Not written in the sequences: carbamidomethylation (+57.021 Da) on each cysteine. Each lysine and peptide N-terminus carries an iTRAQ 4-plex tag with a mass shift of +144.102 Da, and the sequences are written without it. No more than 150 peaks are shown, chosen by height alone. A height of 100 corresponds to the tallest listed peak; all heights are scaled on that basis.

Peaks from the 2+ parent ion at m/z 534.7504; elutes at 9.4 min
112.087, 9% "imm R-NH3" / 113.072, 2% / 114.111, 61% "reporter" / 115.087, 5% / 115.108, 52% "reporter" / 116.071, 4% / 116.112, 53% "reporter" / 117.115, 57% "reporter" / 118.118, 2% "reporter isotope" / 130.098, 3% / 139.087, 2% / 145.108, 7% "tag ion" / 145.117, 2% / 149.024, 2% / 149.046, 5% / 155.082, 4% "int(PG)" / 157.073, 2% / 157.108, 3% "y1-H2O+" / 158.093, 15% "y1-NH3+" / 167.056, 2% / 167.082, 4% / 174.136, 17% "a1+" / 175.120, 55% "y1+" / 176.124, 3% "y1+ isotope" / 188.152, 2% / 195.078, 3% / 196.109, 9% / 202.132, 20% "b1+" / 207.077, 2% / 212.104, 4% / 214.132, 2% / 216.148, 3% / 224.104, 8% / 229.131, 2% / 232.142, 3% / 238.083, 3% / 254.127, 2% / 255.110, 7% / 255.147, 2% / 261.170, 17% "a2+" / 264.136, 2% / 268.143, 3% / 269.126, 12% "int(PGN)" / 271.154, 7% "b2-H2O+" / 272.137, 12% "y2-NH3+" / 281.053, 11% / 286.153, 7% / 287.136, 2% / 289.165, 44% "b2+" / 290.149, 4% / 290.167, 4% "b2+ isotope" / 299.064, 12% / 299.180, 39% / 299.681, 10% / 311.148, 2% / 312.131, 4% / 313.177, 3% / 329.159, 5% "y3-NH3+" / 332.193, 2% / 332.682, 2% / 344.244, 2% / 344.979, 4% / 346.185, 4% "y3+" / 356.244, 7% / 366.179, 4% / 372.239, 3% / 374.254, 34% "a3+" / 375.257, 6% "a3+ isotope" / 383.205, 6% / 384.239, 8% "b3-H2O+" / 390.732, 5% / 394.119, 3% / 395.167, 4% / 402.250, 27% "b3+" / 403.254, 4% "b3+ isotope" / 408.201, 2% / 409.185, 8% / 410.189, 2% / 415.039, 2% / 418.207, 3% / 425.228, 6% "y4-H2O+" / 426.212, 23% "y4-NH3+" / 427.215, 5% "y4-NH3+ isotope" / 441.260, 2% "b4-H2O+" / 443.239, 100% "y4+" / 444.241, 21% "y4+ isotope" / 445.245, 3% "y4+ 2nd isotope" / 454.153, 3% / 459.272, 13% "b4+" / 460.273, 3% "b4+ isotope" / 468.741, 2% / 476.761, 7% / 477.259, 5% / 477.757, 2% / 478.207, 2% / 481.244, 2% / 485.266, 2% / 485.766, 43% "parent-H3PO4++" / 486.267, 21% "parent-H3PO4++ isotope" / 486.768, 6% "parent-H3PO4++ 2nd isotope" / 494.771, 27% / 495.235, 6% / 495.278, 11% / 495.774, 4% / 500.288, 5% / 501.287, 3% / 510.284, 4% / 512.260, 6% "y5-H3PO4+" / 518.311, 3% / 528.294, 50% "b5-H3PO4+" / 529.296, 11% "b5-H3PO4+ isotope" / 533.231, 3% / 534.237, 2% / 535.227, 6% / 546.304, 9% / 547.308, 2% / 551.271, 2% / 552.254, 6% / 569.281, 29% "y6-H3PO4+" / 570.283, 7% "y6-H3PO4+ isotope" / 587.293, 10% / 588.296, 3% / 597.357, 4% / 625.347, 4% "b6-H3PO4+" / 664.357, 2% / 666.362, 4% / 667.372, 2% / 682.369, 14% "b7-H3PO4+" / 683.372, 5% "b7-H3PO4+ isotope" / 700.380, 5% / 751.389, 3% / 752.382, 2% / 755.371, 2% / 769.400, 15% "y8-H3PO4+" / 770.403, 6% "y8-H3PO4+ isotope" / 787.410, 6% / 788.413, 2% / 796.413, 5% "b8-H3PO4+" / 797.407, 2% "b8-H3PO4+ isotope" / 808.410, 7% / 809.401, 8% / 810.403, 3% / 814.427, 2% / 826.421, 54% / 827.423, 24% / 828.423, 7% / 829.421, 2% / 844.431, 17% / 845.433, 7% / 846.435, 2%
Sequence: GSLGS[+79.9663]PGNR
Match confidence: very high, 99%
Modifications: phosphorylation on S5; Elemental formula: C37[13C]3H70N14[15N]O17P; Calculated mass: 1067.4883 Da; Bond coverage: 7 of 8; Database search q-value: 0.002; Protein's organism: Homo sapiens

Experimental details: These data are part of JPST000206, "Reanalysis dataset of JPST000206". Organism of origin: Homo sapiens. Quantitative phosphoproteomics comparing a metastatic clone of the colorectal cancer cell line HCT116 with its non-metastatic parent clone. IMAC phosphopeptide enrichment, iTRAQ labelling (metastatic 116/117, parent 114/115), SCX fractionation, reversed-phase LC-MS/MS on LTQ Orbitrap Velos with HCD or CID fragmentation. The sample: strain: HCT116; material: cells; extract: IMAC phosphopeptide enrichment; itraq mix: metastatic clone (116, 117) and non-metastatic parent clone (114, 115). The protease here was trypsin. Source instrument: LTQ Orbitrap Velos.